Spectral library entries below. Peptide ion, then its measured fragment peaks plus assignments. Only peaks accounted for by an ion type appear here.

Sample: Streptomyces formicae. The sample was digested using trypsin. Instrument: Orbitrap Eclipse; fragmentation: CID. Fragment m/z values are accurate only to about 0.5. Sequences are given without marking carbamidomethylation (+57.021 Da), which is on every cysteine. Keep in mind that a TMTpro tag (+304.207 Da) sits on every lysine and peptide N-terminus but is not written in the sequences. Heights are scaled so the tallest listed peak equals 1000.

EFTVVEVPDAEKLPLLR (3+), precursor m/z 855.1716
(288.29 194) = y2+
(434.25 213) = b1+
(498.39 286) = y4+
(522.39 117) = y6++
(581.34 108) = b2+
(611.49 110) = y5+
(622.37 992) = y8++
(682.35 263) = b3+
(728.46 994) = y10++
(769.16 88) = y11-H2O++
(777.94 478) = y11++
(781.54 906) = b4+
(782.47 144) = b4+ M+1
(842.55 107) = y12++
(880.49 236) = b5+
(892.39 111) = y13++
(941.56 131) = y14++
(976.93 191) = b12++
(992.17 146) = y15++
(1009.54 667) = b6+
(1010.53 299) = b6+ M+1
(1033.55 490) = b13++
(1065.56 361) = y16++
(1108.57 663) = b7+
(1109.55 234) = b7+ M+1
(1138.65 95) = b15++
(1195.26 228) = b16++
(1243.77 154) = y8+
(1320.71 466) = b9+
(1321.64 219) = b9+ M+1
(1455.87 1000) = y10+
(1456.87 568) = y10+ M+1
Confidence in the match: firm, 99%

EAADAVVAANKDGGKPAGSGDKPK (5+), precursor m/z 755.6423
(490.81 160) = y3++
(671.29 1000) = y12+++
(691.37 74) = b4+
(692.37 30) = b4+ M+1
(732.92 166) = y9++
(762.41 60) = b5+
(770.75 124) = b15+++
(861.43 78) = b6+
(882.44 317) = b12++
(891.68 93) = y15+++
(932.54 178) = a7+ or b21+++
(939.29 96) = y17+++ or b14++
(960.40 24) = b7+
(1031.49 23) = b8+
Confidence in the match: firm, 99%